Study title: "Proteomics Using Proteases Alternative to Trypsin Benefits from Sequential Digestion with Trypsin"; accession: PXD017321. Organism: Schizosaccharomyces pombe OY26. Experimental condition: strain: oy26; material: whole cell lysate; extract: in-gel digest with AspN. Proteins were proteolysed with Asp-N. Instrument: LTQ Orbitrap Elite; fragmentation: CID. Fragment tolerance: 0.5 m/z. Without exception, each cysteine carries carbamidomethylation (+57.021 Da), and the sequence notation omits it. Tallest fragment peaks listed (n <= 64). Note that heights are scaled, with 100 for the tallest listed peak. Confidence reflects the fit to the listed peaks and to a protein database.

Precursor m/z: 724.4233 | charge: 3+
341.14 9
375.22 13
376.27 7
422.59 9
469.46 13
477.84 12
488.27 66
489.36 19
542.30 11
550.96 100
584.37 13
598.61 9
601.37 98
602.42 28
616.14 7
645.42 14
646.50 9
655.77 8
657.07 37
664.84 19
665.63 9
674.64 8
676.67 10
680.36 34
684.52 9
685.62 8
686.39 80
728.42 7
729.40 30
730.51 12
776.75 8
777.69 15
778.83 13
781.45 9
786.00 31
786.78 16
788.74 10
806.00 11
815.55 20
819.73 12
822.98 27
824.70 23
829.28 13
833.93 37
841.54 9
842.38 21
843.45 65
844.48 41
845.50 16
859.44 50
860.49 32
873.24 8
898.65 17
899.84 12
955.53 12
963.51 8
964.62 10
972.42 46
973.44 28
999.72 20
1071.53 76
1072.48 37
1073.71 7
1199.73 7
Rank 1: DLFIRITPDKENKILSIR
Certainty: 0.99
PTMs: none | Mass error: +0.3 ppm | Matched intensity: 65% | Bonds covered: 11 of 17 | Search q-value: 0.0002 | Taxon: Schizosaccharomyces pombe
Peak identities:
550.96 y9^2
601.37 y5
686.39 y17^3
1071.53 b9
488.27 y4
843.45 y7
859.44 b7
972.42 y8 or y16^2
844.48 y7 isotope
657.07 y11^2
1072.48 b9 isotope
860.49 b7 isotope
786.00 b13^2
729.40 y6
602.42 y5 isotope
842.38 b14^2 or b7-NH3
489.36 y4 isotope
664.84 b11^2
898.65 y15^2
645.42 b5
375.22 y3
955.53 y8-NH3
730.51 y6 isotope
655.77 b11-H2O^2
1199.73 b10